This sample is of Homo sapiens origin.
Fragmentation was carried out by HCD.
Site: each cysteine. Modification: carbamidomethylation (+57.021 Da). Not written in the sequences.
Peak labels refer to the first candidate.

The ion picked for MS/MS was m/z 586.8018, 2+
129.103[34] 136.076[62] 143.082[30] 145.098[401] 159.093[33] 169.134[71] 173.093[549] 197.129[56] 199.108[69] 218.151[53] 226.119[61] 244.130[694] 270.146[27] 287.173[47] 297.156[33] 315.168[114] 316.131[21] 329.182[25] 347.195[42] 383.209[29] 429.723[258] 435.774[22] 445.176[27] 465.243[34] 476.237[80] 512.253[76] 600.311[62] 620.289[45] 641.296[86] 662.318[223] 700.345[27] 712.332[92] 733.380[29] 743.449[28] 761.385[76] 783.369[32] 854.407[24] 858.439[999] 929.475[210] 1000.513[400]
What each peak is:
218.15 y2 +AK
347.20 y3 +E
476.24 y4 +E
662.32 y5 +W
761.39 y6 +V
858.44 y7 +P
429.72 y7(2+)
929.48 y8 +A
465.24 y8(2+)
1000.51 y9 +A
173.09 b2 +TA
244.13 b3 +A
315.17 b4 +A
129.10 y1-H2O
329.18 y3-H2O
226.12 b3-H2O
297.16 b4-H2O
145.10 a2
287.17 a4
143.08 AA internal
169.13 PV-CO internal
197.13 PV internal
316.13 WE internal
383.21 PVW internal
445.18 WEE internal
512.25 PVWE internal
641.30 PVWEE internal
712.33 PVWEEA internal
159.09 imm. W
Hits:
* TAAAPVWEEAK: 0.99
Modifications: none; Molecular formula: C53H81N13O17; Monoisotopic mass: 1171.5873 Da; Explained intensity: 92%; Organism: Homo sapiens; Precursor neutral mass: 1171.589 Da; Order not fixed by the main ion series: T1-A2, A10-K11